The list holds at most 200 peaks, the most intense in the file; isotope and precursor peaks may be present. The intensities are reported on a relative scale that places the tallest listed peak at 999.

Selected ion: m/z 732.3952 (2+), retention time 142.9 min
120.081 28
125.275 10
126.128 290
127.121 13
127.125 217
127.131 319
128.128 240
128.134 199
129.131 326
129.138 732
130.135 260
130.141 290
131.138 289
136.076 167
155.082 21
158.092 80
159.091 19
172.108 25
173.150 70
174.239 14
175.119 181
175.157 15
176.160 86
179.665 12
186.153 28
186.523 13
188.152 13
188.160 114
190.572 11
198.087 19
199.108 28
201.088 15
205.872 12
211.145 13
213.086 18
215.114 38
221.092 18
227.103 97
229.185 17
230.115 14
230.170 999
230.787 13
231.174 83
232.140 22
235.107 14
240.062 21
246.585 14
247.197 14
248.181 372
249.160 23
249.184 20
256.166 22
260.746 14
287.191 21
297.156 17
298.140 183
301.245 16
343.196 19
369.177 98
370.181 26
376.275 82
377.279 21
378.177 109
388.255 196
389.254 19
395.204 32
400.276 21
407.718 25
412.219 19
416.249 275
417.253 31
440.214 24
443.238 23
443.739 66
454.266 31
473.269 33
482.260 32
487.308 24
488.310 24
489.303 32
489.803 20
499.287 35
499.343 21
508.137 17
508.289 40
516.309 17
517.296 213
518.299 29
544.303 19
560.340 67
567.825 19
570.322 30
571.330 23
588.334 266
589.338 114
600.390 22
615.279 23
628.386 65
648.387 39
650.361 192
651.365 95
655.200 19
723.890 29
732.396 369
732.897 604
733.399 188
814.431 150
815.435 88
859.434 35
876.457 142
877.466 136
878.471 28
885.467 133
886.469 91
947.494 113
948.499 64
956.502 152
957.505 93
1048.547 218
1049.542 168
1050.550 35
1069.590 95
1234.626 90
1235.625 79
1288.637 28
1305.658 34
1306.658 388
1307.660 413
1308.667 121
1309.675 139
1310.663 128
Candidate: (+229.16)-WTAPEAALYGR
Assignment confidence: 99%
Calculated mass: 1462.7772 Da
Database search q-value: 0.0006
Neutral mass: 1462.776 Da
Assignments: 175.119 y1, 232.140 y2, 395.204 y3, 508.289 y4, 650.361 y6, 876.457 y8, 947.494 y9, 1048.547 y10, 416.249 b1, 517.296 b2, 588.334 b3, 814.431 b5, 885.467 b6, 956.502 b7, 1069.590 b8, 158.092 y1-NH3, 215.114 y2-NH3, 378.177 y3-NH3, 859.434 y8-NH3, 499.287 b2-H2O, 570.322 b3-H2O, 388.255 a1, 489.303 a2, 560.340 a3, 732.396 parent++, 199.108 internal-PE-CO, 201.088 internal-EA, 221.092 internal-YG, 227.103 internal-PE, 256.166 internal-AAL, 298.140 internal-APE, 369.177 internal-APEA, 482.260 internal-PEAAL, 136.076 imm. Y, 159.091 imm. W, 230.170 tag ion, 126.128 reporter ion, 127.121 reporter ion, 127.125 reporter ion, 127.131 reporter ion, 128.128 reporter ion, 128.134 reporter ion, 129.131 reporter ion, 129.138 reporter ion, 130.135 reporter ion, 130.141 reporter ion, 131.138 reporter ion, 231.174 tag ion iso1, 370.181 internal-APEA iso1, 417.253 b1 iso1, 518.299 b2 iso1, 571.330 b3-H2O iso1, 589.338 b3 iso1, 651.365 y6 iso1, 732.897 parent++ iso1, 733.399 parent++ iso2, 815.435 b5 iso1, 877.466 y8 iso1, 878.471 y8 iso2, 886.469 b6 iso1, 948.499 y9 iso1, 957.505 b7 iso1, 1049.542 y10 iso1, 1050.550 y10 iso2

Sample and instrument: The specimen is from Homo sapiens. Sample details: material: lung tissue; clinical group: never-smoker lung adenocarcinoma without EGFR or ALK alteration; extract: tryptic peptides, high-pH reversed-phase fraction, global proteome; fraction: 3. Protein cleavage by trypsin. Which instrument and fragmentation? Q Exactive and HCD.